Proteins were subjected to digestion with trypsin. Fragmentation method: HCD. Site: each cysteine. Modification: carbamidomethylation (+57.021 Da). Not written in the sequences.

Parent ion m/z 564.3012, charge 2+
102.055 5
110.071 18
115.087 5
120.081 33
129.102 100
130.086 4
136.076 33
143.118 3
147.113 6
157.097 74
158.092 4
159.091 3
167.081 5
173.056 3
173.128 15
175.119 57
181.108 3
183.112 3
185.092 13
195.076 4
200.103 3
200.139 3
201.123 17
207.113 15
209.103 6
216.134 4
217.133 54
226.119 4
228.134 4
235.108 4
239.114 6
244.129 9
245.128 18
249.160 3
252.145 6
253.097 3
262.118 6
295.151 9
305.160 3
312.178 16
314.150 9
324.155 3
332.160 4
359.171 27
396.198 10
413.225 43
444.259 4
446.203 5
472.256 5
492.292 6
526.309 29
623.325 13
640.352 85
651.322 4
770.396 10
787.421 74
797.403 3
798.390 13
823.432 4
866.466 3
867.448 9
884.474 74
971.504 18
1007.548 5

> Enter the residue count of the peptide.
Residue count: 9.

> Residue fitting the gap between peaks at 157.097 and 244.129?
Here the gap is 87.032, a match for serine (S) with its residue mass of 87.032.

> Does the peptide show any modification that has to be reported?
Yes, list carbamylation on the N-terminus.

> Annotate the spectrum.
[(110.071, "H immonium"), (120.081, "F immonium"), (129.102, "a1"), (157.097, "b1"), (158.092, "y1-NH3"), (167.081, "int. SP-H2O"), (175.119, "y1"), (185.092, "int. SP"), (200.139, "int. NI-CO"), (216.134, "a2"), (217.133, "int. PF-CO"), (226.119, "b2-H2O"), (228.134, "int. NI"), (239.114, "int. TH"), (244.129, "b2"), (245.128, "int. PF"), (262.118, "int. FN"), (295.151, "y2-NH3"), (312.178, "y2"), (314.150, "int. SPF-H2O"), (332.160, "int. SPF"), (359.171, "int. PFN"), (396.198, "y3-NH3"), (413.225, "y3"), (446.203, "int. SPFN"), (472.256, "int. PFNI"), (526.309, "y4"), (623.325, "y5-NH3"), (640.352, "y5"), (770.396, "y6-NH3"), (787.421, "y6"), (866.466, "y7-H2O"), (867.448, "y7-NH3"), (884.474, "y7"), (971.504, "y8")]

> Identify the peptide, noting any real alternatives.
[Carbamyl]-LSPFNITHR (confidence 99%)

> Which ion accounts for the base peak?
It is a1 at m/z 129.102: the first residue (L), charge 1+, minus CO.